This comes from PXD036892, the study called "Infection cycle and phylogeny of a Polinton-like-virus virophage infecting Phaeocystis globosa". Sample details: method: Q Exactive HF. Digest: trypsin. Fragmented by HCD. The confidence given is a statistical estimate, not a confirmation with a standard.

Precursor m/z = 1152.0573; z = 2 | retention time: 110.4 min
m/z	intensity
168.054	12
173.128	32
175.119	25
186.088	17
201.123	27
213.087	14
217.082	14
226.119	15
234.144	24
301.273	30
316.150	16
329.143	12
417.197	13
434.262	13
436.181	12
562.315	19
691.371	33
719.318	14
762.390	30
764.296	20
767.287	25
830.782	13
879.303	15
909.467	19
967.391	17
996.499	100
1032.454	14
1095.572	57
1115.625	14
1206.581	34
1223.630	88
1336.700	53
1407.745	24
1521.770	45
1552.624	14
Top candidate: TVDTDSYNAIQVSFAEQSLSK [0.99]
Modified residues: none
Formula: C99H155N25O38
Monoisotopic mass: 2302.0965 Da
Mass error: +1.5 ppm
Explained intensity: 78%
Order not fixed by the main ion series: T1-V2, D5-Y7, S18-L19, S20-K21
Ions assigned: {"a2": 173.128, "int NA": 186.088, "b2": 201.123, "int DT": 217.082, "y2": 234.144, "b3": 316.150, "int AEQ": 329.143, "b4": 417.197, "y4": 434.262, "int SYNA": 436.181, "y5": 562.315, "y6": 691.371, "y7": 762.390, "b7-H2O": 764.296, "y8": 909.467, "b9": 967.391, "y9": 996.499, "y10": 1095.572, "y11-NH3": 1206.581, "y11": 1223.630, "y12": 1336.700, "y13": 1407.745, "y14": 1521.770}